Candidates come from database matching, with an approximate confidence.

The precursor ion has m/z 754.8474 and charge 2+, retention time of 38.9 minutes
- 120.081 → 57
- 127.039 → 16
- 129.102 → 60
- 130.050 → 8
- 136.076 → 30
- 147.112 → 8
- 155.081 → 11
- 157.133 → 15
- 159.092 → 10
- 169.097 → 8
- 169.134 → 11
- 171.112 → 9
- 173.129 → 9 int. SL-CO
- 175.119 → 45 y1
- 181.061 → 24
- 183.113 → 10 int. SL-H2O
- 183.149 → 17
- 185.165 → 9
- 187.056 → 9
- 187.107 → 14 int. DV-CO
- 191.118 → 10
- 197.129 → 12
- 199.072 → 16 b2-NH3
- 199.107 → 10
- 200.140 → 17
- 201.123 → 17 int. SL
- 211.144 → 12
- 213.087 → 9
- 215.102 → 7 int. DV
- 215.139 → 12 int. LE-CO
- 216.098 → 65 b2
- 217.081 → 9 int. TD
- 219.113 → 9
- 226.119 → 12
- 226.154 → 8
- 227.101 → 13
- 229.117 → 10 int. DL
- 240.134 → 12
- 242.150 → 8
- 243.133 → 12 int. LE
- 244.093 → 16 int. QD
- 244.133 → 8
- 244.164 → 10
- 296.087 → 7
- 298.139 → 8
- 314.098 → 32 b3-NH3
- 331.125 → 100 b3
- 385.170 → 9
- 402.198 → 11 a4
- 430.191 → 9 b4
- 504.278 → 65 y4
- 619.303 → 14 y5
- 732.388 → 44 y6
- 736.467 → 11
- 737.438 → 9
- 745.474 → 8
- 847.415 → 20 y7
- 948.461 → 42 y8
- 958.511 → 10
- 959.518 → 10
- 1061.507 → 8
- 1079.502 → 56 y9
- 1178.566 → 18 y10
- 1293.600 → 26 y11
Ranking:
- SQDVMTDLDSLER - 99%
Calculated monoisotopic mass: 1507.6824 Da | Explained intensity: 56% | Bond coverage: 9 of 12 | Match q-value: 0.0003 | Source protein: Eukaryotic translation initiation factor 3 subunit F (AA0117_g10917, A0A177D520)

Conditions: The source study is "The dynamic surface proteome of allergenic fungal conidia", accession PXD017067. The sample: organism: Alternaria alternata; material: resting conidia. The protein sample was treated with trypsin for digestion. Note that the instrument was Q Exactive.